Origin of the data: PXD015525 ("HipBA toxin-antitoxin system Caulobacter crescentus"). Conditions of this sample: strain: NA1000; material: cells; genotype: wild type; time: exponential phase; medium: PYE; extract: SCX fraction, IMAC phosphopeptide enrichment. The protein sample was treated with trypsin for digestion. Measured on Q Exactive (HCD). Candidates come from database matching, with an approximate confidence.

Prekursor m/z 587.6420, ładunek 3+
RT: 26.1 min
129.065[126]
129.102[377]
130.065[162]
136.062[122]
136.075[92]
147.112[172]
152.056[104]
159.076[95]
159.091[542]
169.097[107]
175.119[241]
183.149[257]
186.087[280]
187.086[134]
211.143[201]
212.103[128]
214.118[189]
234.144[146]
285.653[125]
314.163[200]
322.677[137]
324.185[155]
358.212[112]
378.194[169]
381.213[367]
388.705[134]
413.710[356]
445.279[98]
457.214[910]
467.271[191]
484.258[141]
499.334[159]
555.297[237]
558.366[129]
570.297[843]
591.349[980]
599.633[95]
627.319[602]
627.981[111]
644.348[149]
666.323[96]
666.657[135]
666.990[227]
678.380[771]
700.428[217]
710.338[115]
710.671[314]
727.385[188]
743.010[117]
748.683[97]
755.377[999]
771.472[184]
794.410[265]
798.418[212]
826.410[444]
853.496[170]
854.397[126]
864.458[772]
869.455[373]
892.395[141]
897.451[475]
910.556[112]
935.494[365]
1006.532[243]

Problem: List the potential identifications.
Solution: RANDLGQAAWSPLFSK 0.99

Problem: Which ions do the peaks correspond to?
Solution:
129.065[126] unknown
129.102[377] y1-H2O
130.065[162] unknown
136.062[122] unknown
136.075[92] unknown
147.112[172] y1
152.056[104] unknown
159.076[95] unknown
159.091[542] immonium W
169.097[107] unknown
175.119[241] unknown
183.149[257] int(PL-CO)
186.087[280] int(AN)
187.086[134] unknown
211.143[201] int(PL)
212.103[128] unknown
214.118[189] unknown
234.144[146] y2
285.653[125] b5++
314.163[200] b6++
322.677[137] unknown
324.185[155] unknown
358.212[112] int(PLF)
378.194[169] b7++
381.213[367] y3
388.705[134] unknown
413.710[356] b8++
445.279[98] unknown
457.214[910] b4
467.271[191] unknown
484.258[141] unknown
499.334[159] unknown
555.297[237] unknown
558.366[129] unknown
570.297[843] b5
591.349[980] y5
599.633[95] unknown
627.319[602] b6
627.981[111] unknown
644.348[149] unknown
666.323[96] unknown
666.657[135] unknown
666.990[227] unknown
678.380[771] y6
700.428[217] unknown
710.338[115] unknown
710.671[314] unknown
727.385[188] a7
743.010[117] unknown
748.683[97] unknown
755.377[999] b7
771.472[184] unknown
794.410[265] unknown
798.418[212] a8
826.410[444] b8
853.496[170] unknown
854.397[126] unknown
864.458[772] y7
869.455[373] a9
892.395[141] unknown
897.451[475] b9
910.556[112] unknown
935.494[365] y8
1006.532[243] y9

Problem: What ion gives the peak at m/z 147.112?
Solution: Peak m/z 147.112 -> y1: the last residue (K), charge 1+.

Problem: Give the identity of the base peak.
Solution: Ion b7 is the peak at m/z 755.377: the first 7 residues (RANDLGQ), charge 1+.